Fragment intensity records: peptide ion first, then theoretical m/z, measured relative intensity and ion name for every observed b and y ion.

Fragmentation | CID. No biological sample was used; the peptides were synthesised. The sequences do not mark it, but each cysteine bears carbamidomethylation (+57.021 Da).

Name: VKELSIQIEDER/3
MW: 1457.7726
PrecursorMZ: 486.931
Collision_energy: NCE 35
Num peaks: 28
175.1190 3 y1
210.0979 1 y3++
228.1707 7 b2
274.6192 4 y4++
304.1616 18 y2
331.1612 34 y5++
335.7103 8 b6++
357.2133 3 b3
395.1905 40 y6++
399.7396 85 b7++
419.1885 28 y3
451.7325 12 y7++
456.2816 34 b8++
470.2973 25 b4
495.2485 5 y8++
520.8030 17 b9++
548.2311 73 y4
551.7906 3 y9++
557.3293 11 b5
578.3164 18 b10++
616.3119 15 y10++
642.8377 1 b11++
661.3151 100 y5
670.4134 34 b6
680.3594 3 y11++
789.3737 17 y6
798.4720 29 b7
911.5560 3 b8

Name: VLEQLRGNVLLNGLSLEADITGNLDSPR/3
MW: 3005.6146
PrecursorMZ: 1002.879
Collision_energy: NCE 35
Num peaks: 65
342.2024 1 b3
351.1825 1 y6++
359.2037 31 y3
370.2267 1 b6++
430.2170 1 y8++
470.2609 1 b4
474.2307 16 y4
486.7591 1 y9++
505.2931 1 b9++
544.2725 1 y10++
561.8351 1 b10++
579.7911 1 y11++
583.3450 1 b5
587.3148 17 y5
618.3771 2 b11++
644.3124 1 y12++
675.3986 3 b12++
700.8544 1 y13++
701.3577 33 y6
703.9094 12 b13++
739.4461 5 b6
744.3704 3 y14++
758.3792 100 y7
760.4514 13 b14++
796.4676 3 b7
800.9125 5 y15++
803.9674 10 b15++
829.4232 4 y16++
859.4268 78 y8
860.5094 33 b16++
886.4447 3 y17++
910.5105 8 b8
925.0307 15 b17++
942.9867 6 y18++
960.5493 39 b18++
972.5109 22 y9
1009.5789 21 b9
1018.0627 27 b19++
1087.5378 32 y10
1106.0845 1 y21++
1122.6630 14 b10
1134.5951 1 y22++
1153.6394 38 b22++
1158.5750 29 y11
1210.6608 42 b23++
1212.6458 4 y23++
1235.7471 17 b11
1267.2029 71 b24++
1287.6176 22 y12
1349.7899 9 b12
1397.7383 1 y26++
1400.7015 7 y13
1406.8114 2 b13
1416.7587 2 b27++
1487.7336 8 y14
1519.8955 11 b14
1600.8177 1 y15
1606.9275 3 b15
1657.8391 1 y16
1720.0116 5 b16
1771.8821 1 y17
1849.0542 2 b17
1884.9662 1 y18
1920.0913 1 b18
1998.0502 1 y19

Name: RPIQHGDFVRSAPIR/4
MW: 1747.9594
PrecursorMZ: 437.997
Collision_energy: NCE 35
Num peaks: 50
127.5842 1 b2++
175.1190 4 y1
184.1263 1 b3++
193.1315 1 y3++
211.4591 1 b5+++
230.4662 1 b6+++
248.1555 1 b4++
254.1611 6 b2
266.8363 1 y7+++
272.1661 1 y5++
288.2030 1 y2
316.6850 12 b5++
317.8314 1 b8+++
345.1957 8 b6++
350.2166 2 y6++
354.2014 1 y9+++
367.2452 12 b3
373.2086 1 y10+++
385.2558 6 y3
399.7509 4 y7++
402.7092 17 b7++
402.8879 17 b10+++
418.8949 41 y11+++
431.8985 8 b11+++
455.5776 16 b12+++
461.5811 1 y12+++
473.2851 29 y8++
476.2434 3 b8++
487.9285 8 b13+++
495.3038 30 b4
499.2758 4 y13+++
525.6232 8 b14+++
525.7776 8 b9++
530.7985 18 y9++
531.6267 14 y14+++
543.3250 6 y5
559.3093 100 y10++
627.8387 45 y11++
632.3627 1 b5
647.3442 1 b11++
682.8627 3 b12++
689.3842 1 b6
731.3891 1 b13++
748.4100 1 y13++
787.9312 1 b14++
796.9364 1 y14++
798.4944 1 y7
804.4111 1 b7
945.5629 1 y8
1050.5480 1 b9

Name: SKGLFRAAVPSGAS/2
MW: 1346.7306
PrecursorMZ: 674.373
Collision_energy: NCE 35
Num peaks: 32
216.1343 2 b2
234.1084 1 y3
273.1557 1 b3
321.1405 1 y4
386.2398 1 b4
408.2221 1 y9++
416.2454 1 b8++
418.1932 49 y5
465.7796 2 b9++
514.3060 5 b10++
517.2617 8 y6
533.3082 2 b5
538.2984 1 y11++
557.8220 5 b11++
586.3328 6 b12++
588.2988 1 y7
621.8513 46 b13++
630.8566 3 y13++
659.3359 1 y8
689.4093 2 b6
760.4464 2 b7
815.4370 3 y9
831.4835 12 b8
930.5519 100 b9
962.5054 4 y10
1027.6047 1 b10
1075.5895 2 y11
1114.6367 1 b11
1132.6110 8 y12
1171.6582 1 b12
1242.6953 1 b13
1260.7059 1 y13

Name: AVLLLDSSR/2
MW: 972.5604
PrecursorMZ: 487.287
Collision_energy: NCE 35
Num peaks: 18
171.1128 20 b2
175.1190 2 y1
262.1510 7 y2
284.1969 42 b3
289.1506 1 y5++
345.6927 1 y6++
349.1830 13 y3
397.2809 60 b4
402.2347 53 y7++
451.7689 1 y8++
464.2100 74 y4
510.3650 49 b5
577.2940 100 y5
625.3920 12 b6
690.3781 57 y6
712.4240 7 b7
799.4560 3 b8
803.4622 71 y7

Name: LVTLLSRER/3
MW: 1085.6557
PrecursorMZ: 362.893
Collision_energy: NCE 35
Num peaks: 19
175.1190 1 y1
213.1598 15 b2
230.6350 1 y3++
274.1510 1 y4++
304.1616 1 y2
314.2074 1 b3
330.6930 2 y5++
387.2350 3 y6++
392.2580 1 b7++
427.2915 1 b4
437.7589 100 y7++
456.7793 1 b8++
487.2931 6 y8++
540.3755 1 b5
547.2947 1 y4
627.4076 1 b6
660.3787 1 y5
773.4628 1 y6
783.5087 1 b7